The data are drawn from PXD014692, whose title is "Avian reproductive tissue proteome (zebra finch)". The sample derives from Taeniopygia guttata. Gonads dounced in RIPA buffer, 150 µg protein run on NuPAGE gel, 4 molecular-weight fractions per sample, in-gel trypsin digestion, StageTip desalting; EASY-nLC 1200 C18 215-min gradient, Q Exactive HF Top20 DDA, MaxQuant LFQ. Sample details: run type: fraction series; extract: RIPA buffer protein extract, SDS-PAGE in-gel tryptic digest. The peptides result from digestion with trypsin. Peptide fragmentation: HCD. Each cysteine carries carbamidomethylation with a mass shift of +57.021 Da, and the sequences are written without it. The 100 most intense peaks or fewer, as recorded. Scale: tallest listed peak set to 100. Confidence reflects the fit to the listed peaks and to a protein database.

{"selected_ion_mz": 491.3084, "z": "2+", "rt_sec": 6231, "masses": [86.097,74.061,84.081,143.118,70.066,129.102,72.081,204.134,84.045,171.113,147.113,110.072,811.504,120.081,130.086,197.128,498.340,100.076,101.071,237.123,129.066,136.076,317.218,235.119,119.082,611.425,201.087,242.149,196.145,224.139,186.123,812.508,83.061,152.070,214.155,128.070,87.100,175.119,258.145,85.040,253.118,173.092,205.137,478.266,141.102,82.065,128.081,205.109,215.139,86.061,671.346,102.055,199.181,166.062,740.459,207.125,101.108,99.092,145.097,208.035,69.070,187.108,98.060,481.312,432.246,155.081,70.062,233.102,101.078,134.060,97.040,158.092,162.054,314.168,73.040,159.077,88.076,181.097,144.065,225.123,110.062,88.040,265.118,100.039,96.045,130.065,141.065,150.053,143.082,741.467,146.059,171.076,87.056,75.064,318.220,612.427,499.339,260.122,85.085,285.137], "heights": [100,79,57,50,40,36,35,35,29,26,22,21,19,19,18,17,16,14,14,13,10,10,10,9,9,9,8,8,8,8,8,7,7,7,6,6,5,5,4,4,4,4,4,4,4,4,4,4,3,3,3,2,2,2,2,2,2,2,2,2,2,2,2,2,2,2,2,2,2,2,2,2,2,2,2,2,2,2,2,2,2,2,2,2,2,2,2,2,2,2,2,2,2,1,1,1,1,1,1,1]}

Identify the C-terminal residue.
R = arginine.

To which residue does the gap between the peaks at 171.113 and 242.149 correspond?
They sit 71.036 apart, and that matches alanine (A) (residue mass 71.037).

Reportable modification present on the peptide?
Nope.

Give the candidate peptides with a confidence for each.
AVAELPLLR
Confidence: high, 98%
Runners-up: none found

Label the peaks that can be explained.
imm. P (70.066); imm. V (72.081); imm. E-H2O (84.045); imm. L/I (86.097); imm. L/I isotope (87.100); imm. E (102.055); a2 (143.118); y1-NH3 (158.092); b2 (171.113); y1 (175.119); a3 (214.155); b3-H2O (224.139); b3 (242.149); int. AEL (314.168); y4-NH3 (481.312); y4 (498.340); y4 isotope (499.339); y5 (611.425); y5 isotope (612.427); y7 (811.504); y7 isotope (812.508)